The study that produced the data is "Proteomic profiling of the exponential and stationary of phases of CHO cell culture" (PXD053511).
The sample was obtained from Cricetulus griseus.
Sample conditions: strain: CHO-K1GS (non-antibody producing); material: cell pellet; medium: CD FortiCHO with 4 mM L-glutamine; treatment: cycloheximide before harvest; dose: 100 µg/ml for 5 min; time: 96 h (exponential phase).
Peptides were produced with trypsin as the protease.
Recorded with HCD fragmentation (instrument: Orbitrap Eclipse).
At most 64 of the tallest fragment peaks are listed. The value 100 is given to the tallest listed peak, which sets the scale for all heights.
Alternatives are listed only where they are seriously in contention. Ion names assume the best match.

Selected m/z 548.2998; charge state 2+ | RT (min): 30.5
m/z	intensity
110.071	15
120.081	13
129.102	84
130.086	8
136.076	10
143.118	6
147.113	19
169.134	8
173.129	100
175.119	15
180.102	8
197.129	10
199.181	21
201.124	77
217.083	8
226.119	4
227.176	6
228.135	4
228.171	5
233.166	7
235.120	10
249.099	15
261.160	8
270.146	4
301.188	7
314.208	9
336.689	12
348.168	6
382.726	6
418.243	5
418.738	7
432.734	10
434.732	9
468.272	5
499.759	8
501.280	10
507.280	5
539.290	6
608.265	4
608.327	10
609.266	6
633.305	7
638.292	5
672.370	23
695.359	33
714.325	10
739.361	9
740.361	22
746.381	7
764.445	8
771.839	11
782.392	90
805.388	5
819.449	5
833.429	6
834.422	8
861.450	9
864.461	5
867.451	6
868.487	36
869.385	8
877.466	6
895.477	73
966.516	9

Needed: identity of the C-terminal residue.
That is lysine (K).

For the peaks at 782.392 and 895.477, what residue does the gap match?
The match is leucine or isoleucine (L/I): gap 113.085, residue mass 113.084.

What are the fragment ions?
y1 +K 147.113; y5 507.280; y6 +T 608.327; y7 +S 695.359; y8 +S 782.392; y9 +L 895.477; b2 +SL 201.124; b3 +L 314.208; y1-18 129.102; y1-17 130.086; y3-18 301.188; y9-18 877.466; a2 173.129; prec-18^2 539.290; int LL-28 199.181; int LL 227.176

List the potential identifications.
1) SLLSSTSTTAK (high, 99%)

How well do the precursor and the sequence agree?
Using the theoretical m/z of 548.2982, one obtains an error of +2.9 ppm.

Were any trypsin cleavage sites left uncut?
None.